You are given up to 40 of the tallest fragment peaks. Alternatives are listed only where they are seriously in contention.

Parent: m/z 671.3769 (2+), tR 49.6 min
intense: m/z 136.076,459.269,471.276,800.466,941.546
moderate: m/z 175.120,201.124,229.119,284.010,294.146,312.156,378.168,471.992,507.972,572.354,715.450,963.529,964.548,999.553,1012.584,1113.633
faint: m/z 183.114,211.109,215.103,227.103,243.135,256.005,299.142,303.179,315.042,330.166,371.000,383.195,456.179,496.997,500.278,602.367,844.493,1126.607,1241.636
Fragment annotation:
175.120 y1
201.124 a2
211.109 b2-H2O
227.103 int(PE)
229.119 b2
243.135 int(EL)
312.156 b3-H2O
330.166 b3
383.195 b4-H2O
471.276 y8 2+
602.367 y5
715.450 y6
844.493 y7
941.546 y8
1012.584 y9
1113.633 y10
Peptide candidates:
1. Q[+0.9840]VTAPELNSIIR (confidence 99%)
Mods: deamidation on Q1
Molecular formula: C58H100N16O20
Theoretical neutral mass: 1340.7300 Da
Matched intensity: 48%
Bond coverage: 7 of 11
Taxon: Homo sapiens
Order not fixed by the main ion series: Q1-V2, N8-I11

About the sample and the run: The sample was prepared from Homo sapiens. Enzymatic digestion was performed using trypsin. Precursor fragmentation: HCD.